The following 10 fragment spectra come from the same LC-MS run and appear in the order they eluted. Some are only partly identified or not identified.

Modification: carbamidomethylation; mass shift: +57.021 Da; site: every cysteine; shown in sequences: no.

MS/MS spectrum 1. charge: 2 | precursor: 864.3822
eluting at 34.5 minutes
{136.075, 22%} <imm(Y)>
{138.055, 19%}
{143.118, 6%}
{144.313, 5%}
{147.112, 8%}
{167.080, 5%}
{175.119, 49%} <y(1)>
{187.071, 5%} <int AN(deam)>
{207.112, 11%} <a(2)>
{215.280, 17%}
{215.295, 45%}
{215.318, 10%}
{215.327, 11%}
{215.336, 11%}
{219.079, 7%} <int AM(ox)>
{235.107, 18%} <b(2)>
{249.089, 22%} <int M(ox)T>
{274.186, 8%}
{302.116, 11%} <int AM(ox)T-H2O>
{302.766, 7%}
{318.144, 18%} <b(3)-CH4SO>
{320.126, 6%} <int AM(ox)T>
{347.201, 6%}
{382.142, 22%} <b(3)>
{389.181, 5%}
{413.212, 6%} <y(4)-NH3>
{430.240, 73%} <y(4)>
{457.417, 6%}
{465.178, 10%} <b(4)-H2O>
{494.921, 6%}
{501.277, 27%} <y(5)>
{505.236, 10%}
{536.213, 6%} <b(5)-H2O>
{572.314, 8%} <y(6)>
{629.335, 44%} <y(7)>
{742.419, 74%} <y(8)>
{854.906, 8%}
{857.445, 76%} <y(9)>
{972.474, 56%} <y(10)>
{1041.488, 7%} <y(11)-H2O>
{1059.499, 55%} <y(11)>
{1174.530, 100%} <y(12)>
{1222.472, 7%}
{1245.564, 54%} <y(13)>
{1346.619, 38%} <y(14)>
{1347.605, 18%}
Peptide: YAM(ox)TAN(deam)SDN(deam)LGAAPSAR
Conf.: 0.99
Molecular formula: C70H110N20O29S
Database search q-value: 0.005

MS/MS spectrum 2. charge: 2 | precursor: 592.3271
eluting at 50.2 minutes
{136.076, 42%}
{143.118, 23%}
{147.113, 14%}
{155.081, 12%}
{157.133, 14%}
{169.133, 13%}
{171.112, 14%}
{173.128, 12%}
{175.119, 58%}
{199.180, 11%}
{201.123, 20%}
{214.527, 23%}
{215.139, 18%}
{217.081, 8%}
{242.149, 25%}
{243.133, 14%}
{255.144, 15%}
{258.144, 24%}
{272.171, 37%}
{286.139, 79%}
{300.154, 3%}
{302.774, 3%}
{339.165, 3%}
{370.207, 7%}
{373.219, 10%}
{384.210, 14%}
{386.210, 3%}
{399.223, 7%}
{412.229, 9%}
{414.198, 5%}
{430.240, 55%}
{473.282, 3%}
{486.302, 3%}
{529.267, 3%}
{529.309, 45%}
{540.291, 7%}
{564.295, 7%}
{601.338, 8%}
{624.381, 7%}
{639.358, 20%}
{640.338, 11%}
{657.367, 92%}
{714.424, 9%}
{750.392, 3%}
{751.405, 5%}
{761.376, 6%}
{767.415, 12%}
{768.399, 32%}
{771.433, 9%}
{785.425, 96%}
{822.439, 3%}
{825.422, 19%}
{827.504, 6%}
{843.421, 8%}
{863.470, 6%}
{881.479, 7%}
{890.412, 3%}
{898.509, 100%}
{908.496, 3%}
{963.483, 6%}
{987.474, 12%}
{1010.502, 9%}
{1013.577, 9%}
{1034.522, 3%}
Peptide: no peptide assigned

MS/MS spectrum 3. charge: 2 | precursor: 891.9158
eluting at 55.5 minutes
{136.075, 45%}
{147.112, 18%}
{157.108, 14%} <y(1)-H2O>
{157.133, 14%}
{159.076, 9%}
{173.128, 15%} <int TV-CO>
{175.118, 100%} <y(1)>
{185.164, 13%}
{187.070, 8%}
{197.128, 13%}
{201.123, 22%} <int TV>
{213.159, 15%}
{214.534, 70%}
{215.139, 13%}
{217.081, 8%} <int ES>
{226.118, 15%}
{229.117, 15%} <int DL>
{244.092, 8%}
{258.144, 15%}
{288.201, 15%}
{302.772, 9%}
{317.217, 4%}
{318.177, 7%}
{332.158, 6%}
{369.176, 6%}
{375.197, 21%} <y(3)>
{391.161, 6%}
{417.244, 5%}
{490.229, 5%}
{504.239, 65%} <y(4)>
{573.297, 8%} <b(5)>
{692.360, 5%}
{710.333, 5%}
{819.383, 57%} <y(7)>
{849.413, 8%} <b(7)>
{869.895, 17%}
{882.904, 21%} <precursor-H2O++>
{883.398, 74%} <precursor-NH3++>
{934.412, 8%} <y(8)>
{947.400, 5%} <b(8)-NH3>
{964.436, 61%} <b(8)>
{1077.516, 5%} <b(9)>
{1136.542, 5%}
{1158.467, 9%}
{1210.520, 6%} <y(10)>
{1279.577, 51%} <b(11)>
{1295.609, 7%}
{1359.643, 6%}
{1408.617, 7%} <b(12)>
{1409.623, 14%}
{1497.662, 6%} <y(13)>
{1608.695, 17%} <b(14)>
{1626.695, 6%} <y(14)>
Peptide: RESTVFEDLSDEAER
Conf.: 0.99
Molecular formula: C73H115N21O31
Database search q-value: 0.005

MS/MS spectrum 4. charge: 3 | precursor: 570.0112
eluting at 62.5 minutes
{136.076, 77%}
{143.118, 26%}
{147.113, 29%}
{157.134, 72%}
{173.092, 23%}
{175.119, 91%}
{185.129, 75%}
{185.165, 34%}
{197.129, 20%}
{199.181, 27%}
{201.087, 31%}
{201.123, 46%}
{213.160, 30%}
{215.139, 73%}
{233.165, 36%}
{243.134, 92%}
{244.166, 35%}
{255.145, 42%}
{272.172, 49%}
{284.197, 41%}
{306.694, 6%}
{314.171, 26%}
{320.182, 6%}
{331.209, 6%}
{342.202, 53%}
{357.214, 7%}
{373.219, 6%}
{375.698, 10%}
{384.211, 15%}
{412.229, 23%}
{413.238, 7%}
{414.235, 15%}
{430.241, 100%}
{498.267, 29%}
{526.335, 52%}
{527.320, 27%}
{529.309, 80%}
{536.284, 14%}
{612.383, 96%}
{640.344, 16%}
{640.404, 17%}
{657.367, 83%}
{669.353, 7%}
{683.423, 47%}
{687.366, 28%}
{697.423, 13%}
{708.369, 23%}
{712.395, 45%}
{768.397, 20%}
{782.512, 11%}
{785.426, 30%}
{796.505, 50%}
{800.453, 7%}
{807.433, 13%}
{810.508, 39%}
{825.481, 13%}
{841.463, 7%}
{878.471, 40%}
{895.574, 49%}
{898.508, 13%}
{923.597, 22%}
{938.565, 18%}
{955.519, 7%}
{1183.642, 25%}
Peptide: no peptide assigned

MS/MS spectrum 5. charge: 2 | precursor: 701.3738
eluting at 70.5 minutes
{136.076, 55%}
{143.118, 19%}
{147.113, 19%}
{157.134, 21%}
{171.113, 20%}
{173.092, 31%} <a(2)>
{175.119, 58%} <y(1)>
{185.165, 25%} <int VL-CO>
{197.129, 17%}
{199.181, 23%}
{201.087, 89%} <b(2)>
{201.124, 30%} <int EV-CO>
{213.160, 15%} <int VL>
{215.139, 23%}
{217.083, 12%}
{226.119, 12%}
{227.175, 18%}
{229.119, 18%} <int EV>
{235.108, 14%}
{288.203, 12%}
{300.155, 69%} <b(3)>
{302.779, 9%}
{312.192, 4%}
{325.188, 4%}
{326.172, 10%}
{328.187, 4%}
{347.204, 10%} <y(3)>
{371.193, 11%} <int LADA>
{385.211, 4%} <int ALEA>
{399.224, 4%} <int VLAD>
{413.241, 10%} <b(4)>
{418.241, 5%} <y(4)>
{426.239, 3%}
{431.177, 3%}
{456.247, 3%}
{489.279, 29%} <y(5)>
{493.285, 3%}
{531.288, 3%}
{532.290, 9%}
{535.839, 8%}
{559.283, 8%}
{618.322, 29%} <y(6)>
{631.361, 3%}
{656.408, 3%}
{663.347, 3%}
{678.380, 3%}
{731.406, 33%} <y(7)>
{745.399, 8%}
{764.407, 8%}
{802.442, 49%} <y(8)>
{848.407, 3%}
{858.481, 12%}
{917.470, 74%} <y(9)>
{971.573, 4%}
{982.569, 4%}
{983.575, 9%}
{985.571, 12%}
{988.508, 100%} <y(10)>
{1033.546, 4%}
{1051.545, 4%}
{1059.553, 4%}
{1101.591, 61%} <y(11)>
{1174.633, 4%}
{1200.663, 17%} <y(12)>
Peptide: AEVLADALEAATAR isolated at M+1
Conf.: 0.99
Molecular formula: C59H101N17O22
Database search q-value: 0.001

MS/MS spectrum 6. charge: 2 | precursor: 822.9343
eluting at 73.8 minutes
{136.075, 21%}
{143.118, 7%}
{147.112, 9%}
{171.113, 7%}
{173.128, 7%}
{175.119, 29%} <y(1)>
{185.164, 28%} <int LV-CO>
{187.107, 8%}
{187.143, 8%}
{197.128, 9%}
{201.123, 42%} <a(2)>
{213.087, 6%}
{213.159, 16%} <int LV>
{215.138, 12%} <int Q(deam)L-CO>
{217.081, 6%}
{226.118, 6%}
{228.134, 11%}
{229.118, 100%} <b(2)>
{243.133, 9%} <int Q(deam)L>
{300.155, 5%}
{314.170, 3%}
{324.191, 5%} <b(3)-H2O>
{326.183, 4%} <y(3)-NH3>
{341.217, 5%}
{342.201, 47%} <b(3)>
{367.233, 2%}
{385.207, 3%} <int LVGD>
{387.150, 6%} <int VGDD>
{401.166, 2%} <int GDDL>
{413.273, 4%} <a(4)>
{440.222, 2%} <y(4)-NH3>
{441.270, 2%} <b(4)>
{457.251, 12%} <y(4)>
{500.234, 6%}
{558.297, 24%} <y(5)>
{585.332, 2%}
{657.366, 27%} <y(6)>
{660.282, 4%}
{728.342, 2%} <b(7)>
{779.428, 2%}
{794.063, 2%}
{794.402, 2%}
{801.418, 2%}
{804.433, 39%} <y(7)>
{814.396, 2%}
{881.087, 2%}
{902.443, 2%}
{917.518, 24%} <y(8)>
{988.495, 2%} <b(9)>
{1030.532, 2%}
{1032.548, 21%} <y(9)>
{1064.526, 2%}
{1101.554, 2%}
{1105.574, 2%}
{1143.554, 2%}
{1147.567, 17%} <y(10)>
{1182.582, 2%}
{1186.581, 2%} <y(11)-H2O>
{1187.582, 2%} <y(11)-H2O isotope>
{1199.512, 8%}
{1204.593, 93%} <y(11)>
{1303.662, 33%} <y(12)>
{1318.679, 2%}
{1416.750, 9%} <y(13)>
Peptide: VQ(deam)LVGDDLFVTNPAR
Conf.: 0.98
Molecular formula: C73H117N19O24
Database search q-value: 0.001

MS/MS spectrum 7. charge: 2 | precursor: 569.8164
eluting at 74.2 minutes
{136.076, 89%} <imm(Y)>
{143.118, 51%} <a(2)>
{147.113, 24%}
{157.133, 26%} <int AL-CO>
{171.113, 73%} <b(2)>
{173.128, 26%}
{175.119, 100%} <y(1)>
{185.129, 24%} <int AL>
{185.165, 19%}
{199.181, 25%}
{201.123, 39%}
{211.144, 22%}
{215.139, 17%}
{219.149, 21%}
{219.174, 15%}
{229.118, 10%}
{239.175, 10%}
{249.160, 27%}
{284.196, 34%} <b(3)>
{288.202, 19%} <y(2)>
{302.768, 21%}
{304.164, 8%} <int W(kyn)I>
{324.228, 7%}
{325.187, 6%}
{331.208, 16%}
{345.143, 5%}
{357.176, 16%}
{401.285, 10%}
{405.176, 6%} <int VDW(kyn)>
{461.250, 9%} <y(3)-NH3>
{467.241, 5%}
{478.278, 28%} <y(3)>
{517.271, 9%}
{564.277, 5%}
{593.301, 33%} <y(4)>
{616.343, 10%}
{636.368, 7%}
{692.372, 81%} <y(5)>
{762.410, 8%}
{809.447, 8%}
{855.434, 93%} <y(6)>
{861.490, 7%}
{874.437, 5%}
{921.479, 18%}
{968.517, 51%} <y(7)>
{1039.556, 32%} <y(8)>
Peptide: VALYVDW(kyn)IR
Conf.: 0.90
Molecular formula: C54H83N13O14
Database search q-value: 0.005

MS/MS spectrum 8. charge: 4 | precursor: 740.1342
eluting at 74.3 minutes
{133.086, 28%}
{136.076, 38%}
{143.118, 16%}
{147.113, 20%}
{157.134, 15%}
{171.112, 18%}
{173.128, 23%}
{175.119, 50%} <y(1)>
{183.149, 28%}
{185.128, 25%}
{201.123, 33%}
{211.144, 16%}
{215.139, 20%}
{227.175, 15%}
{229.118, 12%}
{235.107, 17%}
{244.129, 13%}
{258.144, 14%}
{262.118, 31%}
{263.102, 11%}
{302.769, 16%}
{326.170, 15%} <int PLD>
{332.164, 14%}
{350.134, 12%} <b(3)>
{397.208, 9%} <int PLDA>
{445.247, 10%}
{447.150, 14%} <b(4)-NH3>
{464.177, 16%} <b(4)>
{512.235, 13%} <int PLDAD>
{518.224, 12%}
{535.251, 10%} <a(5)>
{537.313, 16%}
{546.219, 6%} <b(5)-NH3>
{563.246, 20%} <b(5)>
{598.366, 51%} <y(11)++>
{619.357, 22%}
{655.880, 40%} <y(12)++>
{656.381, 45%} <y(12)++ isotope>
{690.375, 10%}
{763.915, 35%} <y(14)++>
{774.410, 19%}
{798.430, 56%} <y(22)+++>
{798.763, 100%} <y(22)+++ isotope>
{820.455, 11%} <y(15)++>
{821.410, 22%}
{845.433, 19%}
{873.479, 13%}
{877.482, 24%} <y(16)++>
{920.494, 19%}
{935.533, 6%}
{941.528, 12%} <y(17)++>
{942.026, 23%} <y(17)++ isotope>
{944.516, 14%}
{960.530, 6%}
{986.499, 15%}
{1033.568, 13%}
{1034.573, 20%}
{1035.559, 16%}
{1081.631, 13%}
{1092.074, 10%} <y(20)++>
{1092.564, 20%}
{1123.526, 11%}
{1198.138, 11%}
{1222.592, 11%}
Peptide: SDFNVPLDADKNITDDGRIQAALPTLR isolated at M+2
Conf.: 0.90
Molecular formula: C127H207N37O44
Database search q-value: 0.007

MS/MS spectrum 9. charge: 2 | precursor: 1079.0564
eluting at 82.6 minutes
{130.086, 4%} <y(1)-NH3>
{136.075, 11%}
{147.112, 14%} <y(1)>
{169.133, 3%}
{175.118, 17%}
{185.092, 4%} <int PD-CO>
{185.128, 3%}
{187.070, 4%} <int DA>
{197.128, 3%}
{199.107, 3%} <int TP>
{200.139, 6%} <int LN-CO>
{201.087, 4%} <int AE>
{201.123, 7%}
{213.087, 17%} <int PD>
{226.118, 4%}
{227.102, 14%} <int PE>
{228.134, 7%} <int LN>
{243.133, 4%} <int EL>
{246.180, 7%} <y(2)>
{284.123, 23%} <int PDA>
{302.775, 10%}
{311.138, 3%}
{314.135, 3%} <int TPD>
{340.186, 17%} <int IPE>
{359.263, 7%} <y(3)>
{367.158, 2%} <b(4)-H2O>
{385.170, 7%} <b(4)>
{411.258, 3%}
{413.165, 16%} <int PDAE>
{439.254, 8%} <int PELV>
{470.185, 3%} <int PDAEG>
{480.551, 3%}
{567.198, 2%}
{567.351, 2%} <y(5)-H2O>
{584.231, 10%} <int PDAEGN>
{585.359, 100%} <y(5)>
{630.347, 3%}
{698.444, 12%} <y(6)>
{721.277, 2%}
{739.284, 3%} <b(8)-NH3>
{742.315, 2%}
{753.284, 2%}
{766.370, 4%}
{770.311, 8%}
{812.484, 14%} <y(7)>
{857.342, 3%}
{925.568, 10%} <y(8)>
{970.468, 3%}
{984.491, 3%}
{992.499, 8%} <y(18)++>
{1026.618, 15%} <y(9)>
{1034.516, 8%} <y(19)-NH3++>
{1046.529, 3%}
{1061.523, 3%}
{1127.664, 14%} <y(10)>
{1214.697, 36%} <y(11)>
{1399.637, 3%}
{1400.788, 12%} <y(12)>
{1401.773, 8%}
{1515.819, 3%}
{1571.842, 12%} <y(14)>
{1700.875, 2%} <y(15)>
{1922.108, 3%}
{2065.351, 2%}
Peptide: ATPDAEGNWSTTLNIPELVK isolated at M+1
Conf.: 0.99
Molecular formula: C95H150N24O33
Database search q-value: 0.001

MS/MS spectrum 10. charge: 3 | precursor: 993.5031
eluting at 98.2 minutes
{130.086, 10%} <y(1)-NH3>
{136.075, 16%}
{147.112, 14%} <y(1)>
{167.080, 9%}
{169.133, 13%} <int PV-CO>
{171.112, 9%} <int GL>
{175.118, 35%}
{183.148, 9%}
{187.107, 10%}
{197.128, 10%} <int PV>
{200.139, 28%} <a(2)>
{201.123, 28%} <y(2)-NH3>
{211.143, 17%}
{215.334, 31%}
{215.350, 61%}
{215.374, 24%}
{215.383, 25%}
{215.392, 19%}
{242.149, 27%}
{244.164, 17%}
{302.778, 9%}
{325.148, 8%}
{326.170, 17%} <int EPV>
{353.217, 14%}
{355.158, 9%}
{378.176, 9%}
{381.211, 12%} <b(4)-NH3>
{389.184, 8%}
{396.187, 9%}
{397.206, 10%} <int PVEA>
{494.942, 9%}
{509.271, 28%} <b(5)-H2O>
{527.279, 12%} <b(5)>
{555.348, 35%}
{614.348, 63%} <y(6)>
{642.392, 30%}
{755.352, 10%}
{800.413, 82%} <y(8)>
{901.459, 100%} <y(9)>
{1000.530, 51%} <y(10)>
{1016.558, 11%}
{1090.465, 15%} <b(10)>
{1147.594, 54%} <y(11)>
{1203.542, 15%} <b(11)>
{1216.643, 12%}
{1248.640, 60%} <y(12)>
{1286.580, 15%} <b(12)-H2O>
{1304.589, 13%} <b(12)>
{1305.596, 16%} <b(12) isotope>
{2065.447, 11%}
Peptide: QVGLEDFADDLTGPSALTFVTGEPVEAAK isolated at M+1
Conf.: 0.90
Molecular formula: C132H205N31O47
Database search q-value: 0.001

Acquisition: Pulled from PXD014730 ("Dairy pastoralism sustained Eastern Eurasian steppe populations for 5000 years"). Ancient dental calculus from individuals at archaeological sites in the Eastern Eurasian steppe was analysed by shotgun proteomics to detect dietary milk proteins. The aim was to date the onset of ruminant and horse dairying across about 5000 years. Sample details: organism: Homo sapiens (ancient); material: dental calculus; extract: demineralized, SP3 protein extraction. The proteins were cleaved with trypsin. Recorded on Q Exactive.